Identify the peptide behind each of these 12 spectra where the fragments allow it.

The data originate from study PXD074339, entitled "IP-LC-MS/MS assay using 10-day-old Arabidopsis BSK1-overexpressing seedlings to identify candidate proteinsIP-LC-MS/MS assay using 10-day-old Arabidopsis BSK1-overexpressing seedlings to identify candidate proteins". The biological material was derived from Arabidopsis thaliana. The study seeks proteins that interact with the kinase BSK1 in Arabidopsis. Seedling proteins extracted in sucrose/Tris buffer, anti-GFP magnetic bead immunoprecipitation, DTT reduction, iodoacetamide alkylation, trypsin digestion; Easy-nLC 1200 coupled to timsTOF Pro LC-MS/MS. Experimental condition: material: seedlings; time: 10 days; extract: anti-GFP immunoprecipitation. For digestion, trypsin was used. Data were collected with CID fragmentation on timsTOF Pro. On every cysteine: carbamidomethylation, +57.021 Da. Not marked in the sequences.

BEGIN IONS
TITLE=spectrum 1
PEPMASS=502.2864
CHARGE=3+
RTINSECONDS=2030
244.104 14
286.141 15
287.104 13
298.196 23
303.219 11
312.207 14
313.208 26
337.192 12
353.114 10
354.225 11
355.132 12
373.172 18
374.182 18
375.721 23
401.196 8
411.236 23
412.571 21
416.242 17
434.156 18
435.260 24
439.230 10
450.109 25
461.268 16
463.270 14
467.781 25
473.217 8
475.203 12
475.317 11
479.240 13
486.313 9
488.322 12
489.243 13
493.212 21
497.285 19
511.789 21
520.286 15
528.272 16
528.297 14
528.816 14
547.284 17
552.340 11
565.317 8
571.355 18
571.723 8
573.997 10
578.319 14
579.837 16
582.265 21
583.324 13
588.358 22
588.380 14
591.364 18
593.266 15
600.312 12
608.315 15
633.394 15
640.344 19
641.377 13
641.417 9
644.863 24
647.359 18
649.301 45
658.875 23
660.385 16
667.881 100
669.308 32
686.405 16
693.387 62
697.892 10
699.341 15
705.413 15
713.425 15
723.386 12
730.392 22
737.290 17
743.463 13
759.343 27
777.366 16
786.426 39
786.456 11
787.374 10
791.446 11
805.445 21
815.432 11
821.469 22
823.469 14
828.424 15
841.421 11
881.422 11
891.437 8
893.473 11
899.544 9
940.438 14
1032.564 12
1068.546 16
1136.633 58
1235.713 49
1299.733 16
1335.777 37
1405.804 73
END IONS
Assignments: 303.219 is y2, 565.317 is y4, 693.387 is y5, 821.469 is y6, 411.236 is y6^2+, 467.781 is y7^2+, 1136.633 is y9, 412.571 is y10^3+, 667.881 is y11^2+, 1405.804 is y12, 528.297 is b10^2+, 658.875 is y11-H2O^2+
Suggested sequence: VAVVDSIKQDFKR
Confidence in the match: 99%
Share of listed intensity explained: 23%
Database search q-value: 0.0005
Measured neutral mass: 1503.837 Da

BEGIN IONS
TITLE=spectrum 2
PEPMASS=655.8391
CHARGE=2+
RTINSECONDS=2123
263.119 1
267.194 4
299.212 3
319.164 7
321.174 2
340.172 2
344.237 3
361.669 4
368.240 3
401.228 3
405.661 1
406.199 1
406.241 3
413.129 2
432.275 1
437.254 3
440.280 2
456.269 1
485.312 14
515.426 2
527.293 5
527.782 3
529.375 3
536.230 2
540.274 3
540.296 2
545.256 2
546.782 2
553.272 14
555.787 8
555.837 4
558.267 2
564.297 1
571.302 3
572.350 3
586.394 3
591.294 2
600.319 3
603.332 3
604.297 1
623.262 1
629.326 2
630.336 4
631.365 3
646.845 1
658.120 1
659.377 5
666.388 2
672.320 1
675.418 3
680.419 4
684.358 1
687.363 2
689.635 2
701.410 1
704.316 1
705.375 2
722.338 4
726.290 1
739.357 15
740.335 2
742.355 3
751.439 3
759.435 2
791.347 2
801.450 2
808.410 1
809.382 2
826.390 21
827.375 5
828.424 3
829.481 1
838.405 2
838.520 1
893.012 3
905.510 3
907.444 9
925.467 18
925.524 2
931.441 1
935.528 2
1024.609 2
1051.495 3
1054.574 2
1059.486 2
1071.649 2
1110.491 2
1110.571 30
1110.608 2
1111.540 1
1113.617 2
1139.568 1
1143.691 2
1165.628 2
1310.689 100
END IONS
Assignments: 319.164 is y3, 406.199 is y4, 553.272 is y5, 739.357 is y6, 826.390 is y7, 925.467 is y8, 1110.571 is y10, 555.787 is y10^2+, 485.312 is b5, 572.350 is b6, 905.510 is b8, 536.230 is y5-NH3, 361.669 is y6-NH3^2+, 907.444 is y8-H2O, 546.782 is y10-H2O^2+, 603.332 is y11-H2O^2+, 368.240 is b4-H2O, 646.845 is p-H2O^2+, 1310.689 is p, 299.212 is int IGK
Suggested sequence: SIGKVSWFSDGK
Confidence in the match: 99%
Share of listed intensity explained: 61%
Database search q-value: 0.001
Measured neutral mass: 1309.664 Da

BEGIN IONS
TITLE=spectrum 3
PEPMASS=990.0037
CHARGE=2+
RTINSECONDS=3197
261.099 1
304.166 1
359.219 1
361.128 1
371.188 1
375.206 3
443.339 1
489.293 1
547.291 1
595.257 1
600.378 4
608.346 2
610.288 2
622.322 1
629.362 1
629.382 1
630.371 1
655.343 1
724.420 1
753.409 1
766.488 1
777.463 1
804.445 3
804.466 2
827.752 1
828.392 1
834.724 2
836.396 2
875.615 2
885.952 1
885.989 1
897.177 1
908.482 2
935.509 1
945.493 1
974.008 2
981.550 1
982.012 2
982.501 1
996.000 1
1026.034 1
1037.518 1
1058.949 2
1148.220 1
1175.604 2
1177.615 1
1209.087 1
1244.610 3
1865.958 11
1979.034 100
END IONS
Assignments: 304.166 is y2, 375.206 is y3, 1175.604 is y10, 1865.958 is y16, 804.445 is b7, 1979.034 is p
Suggested sequence: IPLFGEFTCQNAILAER
Confidence in the match: 90%
Share of listed intensity explained: 65%
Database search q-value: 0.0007
Measured neutral mass: 1977.993 Da

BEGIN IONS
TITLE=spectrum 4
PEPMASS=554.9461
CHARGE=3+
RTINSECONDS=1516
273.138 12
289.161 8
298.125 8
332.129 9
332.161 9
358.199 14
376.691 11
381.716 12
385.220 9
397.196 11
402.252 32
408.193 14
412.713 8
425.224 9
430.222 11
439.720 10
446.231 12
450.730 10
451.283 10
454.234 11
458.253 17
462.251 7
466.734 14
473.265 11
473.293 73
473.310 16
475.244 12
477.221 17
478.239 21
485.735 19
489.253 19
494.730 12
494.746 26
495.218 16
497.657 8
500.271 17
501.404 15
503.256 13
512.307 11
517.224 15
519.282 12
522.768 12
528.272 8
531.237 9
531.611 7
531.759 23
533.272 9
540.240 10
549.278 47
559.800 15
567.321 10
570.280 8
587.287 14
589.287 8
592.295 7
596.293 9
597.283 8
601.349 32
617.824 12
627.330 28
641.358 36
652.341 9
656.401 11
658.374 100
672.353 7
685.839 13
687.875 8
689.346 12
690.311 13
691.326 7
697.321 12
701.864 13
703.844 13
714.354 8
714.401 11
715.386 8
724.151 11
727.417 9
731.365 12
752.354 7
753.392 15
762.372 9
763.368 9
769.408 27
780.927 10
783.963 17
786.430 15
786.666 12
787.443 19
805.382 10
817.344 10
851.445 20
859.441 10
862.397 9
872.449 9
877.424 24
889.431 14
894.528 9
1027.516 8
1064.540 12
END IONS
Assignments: 289.161 is y2, 402.252 is y3, 473.293 is y4, 601.349 is y5, 658.374 is y6, 786.430 is y7, 475.244 is y8^2+, 528.272 is b4, 627.330 is b5, 714.354 is b6, 877.424 is b7, 503.256 is b8^2+, 531.759 is b9^2+, 385.220 is y3-NH3, 769.408 is y7-NH3, 466.734 is y8-NH3^2+, 701.864 is y12-NH3^2+, 697.321 is b6-NH3, 494.730 is b8-NH3^2+, 549.278 is p-NH3^3+
Suggested sequence: DKFHVSYQGQALNR
Confidence in the match: 99%
Share of listed intensity explained: 35%
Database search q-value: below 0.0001
Measured neutral mass: 1661.816 Da

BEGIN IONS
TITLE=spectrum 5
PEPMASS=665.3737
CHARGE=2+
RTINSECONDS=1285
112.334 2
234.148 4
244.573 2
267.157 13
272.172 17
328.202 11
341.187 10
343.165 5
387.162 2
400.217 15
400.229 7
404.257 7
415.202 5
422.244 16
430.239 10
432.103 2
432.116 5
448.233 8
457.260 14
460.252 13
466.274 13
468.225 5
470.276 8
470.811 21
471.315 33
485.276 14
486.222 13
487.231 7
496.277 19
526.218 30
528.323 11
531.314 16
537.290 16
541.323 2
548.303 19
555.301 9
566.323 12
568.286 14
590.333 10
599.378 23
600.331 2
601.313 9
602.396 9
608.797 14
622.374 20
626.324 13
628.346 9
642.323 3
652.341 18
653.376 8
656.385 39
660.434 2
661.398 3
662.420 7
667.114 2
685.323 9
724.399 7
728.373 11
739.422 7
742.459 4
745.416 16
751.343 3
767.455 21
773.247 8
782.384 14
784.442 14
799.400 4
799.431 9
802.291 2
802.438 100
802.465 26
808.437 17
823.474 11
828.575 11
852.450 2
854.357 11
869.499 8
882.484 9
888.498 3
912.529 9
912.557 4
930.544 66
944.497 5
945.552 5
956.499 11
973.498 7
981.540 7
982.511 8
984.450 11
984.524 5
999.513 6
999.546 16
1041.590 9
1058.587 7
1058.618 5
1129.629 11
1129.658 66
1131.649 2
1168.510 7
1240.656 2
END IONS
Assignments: 745.416 is y7, 802.438 is y8, 930.544 is y9, 1058.587 is y10, 1129.629 is y11, 400.217 is b4, 528.323 is b5, 999.513 is b10, 728.373 is y7-NH3, 912.529 is y9-H2O, 457.260 is y9-NH3^2+, 724.399 is b8-NH3, 852.450 is b9-H2O, 656.385 is p-H2O^2+
Suggested sequence: SLAQKGGVEELAK
Confidence in the match: 95%
Share of listed intensity explained: 26%
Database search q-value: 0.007
Measured neutral mass: 1328.733 Da

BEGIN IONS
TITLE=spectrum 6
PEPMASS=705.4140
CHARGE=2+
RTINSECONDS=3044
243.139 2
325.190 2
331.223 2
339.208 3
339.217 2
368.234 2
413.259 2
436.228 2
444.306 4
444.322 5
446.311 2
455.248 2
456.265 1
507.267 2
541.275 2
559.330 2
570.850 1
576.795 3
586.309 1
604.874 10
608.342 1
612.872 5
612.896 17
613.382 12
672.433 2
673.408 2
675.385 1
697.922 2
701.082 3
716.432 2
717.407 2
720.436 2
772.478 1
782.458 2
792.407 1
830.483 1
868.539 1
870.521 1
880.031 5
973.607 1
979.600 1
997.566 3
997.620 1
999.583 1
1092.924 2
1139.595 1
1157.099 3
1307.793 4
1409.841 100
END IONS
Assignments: 331.223 is y2, 444.306 is y3, 559.330 is y4, 612.872 is y10^2+, 868.539 is y7-H2O, 997.566 is y8-NH3
Suggested sequence: ANPLQTLIDLRR
Confidence in the match: 90%
Share of listed intensity explained: 7%
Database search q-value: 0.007
Measured neutral mass: 1408.813 Da

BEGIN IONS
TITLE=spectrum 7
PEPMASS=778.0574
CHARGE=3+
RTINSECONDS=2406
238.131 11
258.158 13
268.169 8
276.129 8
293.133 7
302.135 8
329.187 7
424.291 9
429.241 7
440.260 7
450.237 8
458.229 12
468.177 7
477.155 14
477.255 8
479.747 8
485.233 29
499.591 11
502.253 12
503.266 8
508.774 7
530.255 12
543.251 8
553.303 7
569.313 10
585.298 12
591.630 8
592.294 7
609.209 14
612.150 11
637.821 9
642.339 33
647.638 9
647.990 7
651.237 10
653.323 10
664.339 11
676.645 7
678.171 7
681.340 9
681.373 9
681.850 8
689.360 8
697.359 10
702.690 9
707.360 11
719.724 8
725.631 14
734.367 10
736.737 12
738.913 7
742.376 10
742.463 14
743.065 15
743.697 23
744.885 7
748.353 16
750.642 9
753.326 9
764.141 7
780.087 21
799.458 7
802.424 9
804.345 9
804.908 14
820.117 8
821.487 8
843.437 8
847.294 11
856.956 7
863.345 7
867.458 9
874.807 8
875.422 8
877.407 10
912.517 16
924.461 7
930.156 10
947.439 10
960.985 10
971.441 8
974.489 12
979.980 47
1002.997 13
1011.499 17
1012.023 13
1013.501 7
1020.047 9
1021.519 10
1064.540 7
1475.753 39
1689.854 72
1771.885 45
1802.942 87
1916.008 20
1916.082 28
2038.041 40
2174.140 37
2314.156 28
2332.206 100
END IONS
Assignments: 585.298 is y4, 748.353 is y5, 637.821 is y10^2+, 681.340 is y11^2+, 1689.854 is y14, 1802.942 is y15, 1916.008 is y16, 2174.140 is y18, 530.255 is b5, 734.367 is b14-H2O^2+, 502.253 is a5
Suggested sequence: ASEELISQISPSKDVYLHCR
Confidence in the match: 90%
Share of listed intensity explained: 20%
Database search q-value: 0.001
Measured neutral mass: 2331.150 Da

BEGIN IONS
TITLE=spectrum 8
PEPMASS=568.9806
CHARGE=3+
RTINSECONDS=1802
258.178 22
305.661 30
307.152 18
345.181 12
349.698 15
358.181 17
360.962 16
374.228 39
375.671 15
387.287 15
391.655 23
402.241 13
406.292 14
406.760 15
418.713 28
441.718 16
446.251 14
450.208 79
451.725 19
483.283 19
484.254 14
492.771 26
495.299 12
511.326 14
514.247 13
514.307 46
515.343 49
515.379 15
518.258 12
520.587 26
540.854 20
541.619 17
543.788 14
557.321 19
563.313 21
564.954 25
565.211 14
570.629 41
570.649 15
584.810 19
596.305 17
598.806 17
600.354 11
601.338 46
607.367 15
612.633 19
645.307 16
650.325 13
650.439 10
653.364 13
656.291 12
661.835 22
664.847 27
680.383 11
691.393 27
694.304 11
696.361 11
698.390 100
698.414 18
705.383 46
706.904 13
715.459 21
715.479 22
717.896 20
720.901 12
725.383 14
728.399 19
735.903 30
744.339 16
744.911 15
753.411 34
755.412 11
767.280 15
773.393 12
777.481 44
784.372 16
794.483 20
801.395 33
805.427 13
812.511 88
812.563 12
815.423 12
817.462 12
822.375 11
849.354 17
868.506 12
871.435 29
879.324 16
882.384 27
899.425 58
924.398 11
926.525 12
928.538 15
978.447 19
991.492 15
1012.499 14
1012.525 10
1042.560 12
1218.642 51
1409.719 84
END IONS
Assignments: 515.343 is y4, 715.459 is y6, 812.511 is y7, 406.760 is y7^2+, 1042.560 is y9, 753.411 is y13^2+, 817.462 is y14^2+, 563.313 is p-NH3^3+
Suggested sequence: AKTSFKDDPSLQIVR
Confidence in the match: 90%
Share of listed intensity explained: 11%
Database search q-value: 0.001
Measured neutral mass: 1703.920 Da

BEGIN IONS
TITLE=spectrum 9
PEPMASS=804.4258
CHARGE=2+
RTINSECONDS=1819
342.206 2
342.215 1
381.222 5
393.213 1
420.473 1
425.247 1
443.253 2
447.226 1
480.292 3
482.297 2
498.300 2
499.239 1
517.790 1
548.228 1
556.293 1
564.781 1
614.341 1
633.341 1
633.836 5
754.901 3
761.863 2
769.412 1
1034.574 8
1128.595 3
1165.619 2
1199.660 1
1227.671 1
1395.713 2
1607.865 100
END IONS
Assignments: 381.222 is y3, 480.292 is y4, 1034.574 is y9, 517.790 is y9^2+, 1165.619 is y10, 633.836 is y11^2+, 1395.713 is y12, 754.901 is y13^2+, 342.206 is b3, 443.253 is b4, 1128.595 is b10, 425.247 is b4-H2O, 1607.865 is p
Suggested sequence: VLETMPTRAEVYAK
Confidence in the match: 90%
Share of listed intensity explained: 87%
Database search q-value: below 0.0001
Measured neutral mass: 1606.837 Da

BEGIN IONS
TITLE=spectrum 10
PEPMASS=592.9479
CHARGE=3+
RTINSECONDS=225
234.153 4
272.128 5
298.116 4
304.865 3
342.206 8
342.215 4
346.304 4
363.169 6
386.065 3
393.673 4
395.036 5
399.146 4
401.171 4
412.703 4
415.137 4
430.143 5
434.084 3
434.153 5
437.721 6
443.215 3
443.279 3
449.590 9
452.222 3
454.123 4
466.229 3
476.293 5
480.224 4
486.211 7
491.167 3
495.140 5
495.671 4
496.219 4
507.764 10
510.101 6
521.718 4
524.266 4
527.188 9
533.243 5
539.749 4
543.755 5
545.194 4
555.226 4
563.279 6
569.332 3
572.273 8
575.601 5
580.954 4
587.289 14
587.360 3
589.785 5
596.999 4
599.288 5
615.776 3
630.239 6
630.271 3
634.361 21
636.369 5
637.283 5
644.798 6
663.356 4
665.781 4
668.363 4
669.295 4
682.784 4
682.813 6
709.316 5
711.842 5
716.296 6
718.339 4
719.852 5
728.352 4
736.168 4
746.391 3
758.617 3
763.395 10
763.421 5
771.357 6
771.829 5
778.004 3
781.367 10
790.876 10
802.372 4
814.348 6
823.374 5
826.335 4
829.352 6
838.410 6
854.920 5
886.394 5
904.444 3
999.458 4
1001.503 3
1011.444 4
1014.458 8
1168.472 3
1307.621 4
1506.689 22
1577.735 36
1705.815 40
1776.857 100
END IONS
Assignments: 476.293 is y4, 634.361 is y6, 763.395 is y7, 589.785 is y11^2+, 718.339 is y13^2+, 1506.689 is y14, 1577.735 is y15, 1705.815 is y16, 342.215 is b4, 829.352 is b8, 886.394 is b9, 1014.458 is b10, 615.776 is b12^2+, 437.721 is y8-NH3^2+, 466.229 is y9-NH3^2+, 644.798 is y12-H2O^2+, 709.316 is y13-H2O^2+, 587.289 is p-NH3^3+, 1776.857 is p, 272.128 is int AAE
Suggested sequence: AKAAEQDDGQESANKSK
Confidence in the match: 99%
Share of listed intensity explained: 45%
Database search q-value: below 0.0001
Measured neutral mass: 1775.822 Da

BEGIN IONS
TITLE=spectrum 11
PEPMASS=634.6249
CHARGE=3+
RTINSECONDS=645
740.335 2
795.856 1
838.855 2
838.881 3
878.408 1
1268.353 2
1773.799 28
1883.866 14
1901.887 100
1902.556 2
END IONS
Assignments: 740.335 is y6, 838.855 is y14^2+, 1773.799 is y15
Suggested sequence: KPSYGRSEEQEEGSYR
Confidence in the match: 60%
Other contenders: anything else 40%
Measured neutral mass: 1900.853 Da

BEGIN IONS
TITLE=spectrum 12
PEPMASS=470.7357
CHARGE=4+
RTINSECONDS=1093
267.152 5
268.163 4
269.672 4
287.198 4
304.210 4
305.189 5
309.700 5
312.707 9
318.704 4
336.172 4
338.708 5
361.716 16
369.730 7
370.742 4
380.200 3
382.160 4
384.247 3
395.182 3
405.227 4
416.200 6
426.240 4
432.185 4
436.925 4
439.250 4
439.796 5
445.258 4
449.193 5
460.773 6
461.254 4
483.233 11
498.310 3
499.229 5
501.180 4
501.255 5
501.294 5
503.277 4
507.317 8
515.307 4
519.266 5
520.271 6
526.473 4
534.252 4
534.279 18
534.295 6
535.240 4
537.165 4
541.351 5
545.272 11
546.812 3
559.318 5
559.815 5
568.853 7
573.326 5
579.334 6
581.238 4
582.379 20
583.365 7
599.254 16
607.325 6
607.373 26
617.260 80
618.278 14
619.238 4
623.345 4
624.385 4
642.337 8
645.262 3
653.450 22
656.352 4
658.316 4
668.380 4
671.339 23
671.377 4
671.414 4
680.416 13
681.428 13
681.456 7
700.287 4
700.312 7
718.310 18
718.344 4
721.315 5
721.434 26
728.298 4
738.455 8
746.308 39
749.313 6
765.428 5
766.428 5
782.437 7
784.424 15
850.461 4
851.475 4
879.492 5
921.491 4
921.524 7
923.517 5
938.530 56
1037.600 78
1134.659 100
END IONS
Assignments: 312.707 is y5^2+, 738.455 is y6, 369.730 is y6^2+, 938.530 is y8, 1037.600 is y9, 1134.659 is y10, 617.260 is b5, 746.308 is b6, 607.373 is y5-NH3, 850.461 is y7-NH3, 921.491 is y8-NH3, 461.254 is y8-NH3^2+, 559.318 is y10-NH3^2+, 623.345 is y11-H2O^2+, 599.254 is b5-H2O, 728.298 is b6-H2O, 718.310 is a6
Suggested sequence: ERESDEPVAENPRVPR
Confidence in the match: 90%
Share of listed intensity explained: 46%
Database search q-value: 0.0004
Measured neutral mass: 1878.914 Da